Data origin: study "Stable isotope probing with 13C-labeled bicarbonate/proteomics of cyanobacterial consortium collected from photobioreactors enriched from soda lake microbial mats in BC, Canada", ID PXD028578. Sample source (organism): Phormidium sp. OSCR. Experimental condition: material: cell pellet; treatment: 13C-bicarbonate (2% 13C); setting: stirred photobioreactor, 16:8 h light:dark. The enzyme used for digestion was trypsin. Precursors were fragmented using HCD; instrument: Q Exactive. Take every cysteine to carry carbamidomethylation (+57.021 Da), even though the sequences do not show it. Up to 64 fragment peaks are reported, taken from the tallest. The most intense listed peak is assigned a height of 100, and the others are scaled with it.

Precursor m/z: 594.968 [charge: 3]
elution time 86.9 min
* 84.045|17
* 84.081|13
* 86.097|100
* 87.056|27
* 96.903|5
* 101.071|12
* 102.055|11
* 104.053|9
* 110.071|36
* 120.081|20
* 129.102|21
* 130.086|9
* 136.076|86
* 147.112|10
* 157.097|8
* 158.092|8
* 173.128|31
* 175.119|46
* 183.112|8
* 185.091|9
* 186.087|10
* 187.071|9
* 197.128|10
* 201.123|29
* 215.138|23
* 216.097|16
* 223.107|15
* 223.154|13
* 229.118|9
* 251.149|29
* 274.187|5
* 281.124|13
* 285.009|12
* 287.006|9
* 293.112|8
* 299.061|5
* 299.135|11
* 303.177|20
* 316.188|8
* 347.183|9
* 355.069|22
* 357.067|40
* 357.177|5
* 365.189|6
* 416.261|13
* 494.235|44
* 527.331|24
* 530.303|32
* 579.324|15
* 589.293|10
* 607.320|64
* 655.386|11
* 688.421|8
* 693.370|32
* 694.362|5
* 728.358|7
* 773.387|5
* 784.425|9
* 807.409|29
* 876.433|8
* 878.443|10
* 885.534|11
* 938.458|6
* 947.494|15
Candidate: HLNELPSNANYNIQR (0.99)
Theoretical neutral mass: 1781.8809 Da | Bonds covered: 11 of 14 | Order taken from the database: H1-L2, P6-N8
What each peak is:
- immonium E-H2O, 84.045
- immonium L/I, 86.097
- immonium N, 87.056
- immonium Q, 101.071
- immonium E, 102.055
- immonium H, 110.071
- immonium Y, 136.076
- int. PS-CO, 157.097
- y1-NH3, 158.092
- y1, 175.119
- int. PS, 185.091
- int. NA, 186.087
- a2, 223.154
- b2, 251.149
- int. PSN-H2O, 281.124
- int. PSN, 299.135
- y2, 303.177
- y5(2+), 347.183
- int. LNE, 357.177
- b3, 365.189
- y3, 416.261
- b4, 494.235
- y4, 530.303
- a5, 579.324
- parent-NH3(3+), 589.293
- b5, 607.320
- y5, 693.370
- b7-H2O, 773.387
- y6, 807.409
- y7, 878.443